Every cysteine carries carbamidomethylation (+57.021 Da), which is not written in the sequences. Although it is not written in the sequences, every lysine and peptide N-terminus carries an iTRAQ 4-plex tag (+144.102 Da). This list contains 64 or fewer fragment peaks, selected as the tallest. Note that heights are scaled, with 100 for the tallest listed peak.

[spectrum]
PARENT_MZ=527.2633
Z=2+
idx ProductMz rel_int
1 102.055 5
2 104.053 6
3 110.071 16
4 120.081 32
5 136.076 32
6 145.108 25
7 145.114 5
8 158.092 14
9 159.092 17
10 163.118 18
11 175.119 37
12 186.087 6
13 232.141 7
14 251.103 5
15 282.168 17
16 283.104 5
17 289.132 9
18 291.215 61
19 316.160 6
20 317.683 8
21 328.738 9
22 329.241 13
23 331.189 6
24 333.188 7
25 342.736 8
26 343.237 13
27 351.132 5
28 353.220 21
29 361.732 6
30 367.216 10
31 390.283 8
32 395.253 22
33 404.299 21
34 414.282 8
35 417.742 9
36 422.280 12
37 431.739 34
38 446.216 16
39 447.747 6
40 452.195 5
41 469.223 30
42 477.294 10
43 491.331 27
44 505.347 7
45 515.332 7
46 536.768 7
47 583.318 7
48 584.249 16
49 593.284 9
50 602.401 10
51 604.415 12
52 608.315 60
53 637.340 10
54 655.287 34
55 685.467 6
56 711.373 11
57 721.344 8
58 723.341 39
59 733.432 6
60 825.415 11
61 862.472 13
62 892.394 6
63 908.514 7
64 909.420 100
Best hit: WDFQTGR
Assignment confidence: 99%
Other candidates: none found
Formula: C45[13C]3H68N13[15N]O13 | Monoisotopic mass: 1052.5161 Da | Precursor error: -3.9 ppm | Share of listed intensity explained: 28% | Cleavages seen: 6 of 6 | Protein match: Pyruvate dehydrogenase phosphatase regulatory subunit, mitochondrial (Pdpr, Q7TSQ8) | Protein's organism: Mus musculus | Precursor neutral mass: 1052.512 Da | Order not fixed by the main ion series: none
Assignments: 120.081 [immonium F] | 145.108 [intact tag] | 158.092 [y1-NH3] | 159.092 [immonium W] | 175.119 [y1] | 232.141 [y2] | 316.160 [y3-NH3] | 331.189 [b1] | 333.188 [y3] | 446.216 [b2] | 593.284 [b3] | 608.315 [y5] | 721.344 [b4] | 723.341 [y6]

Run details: Source organism: Mus musculus. The sample: material: sperm; itraq mix: Cmtm4 knockout and wild type. Enzymatic digestion was performed using trypsin. The instrument used was Q Exactive.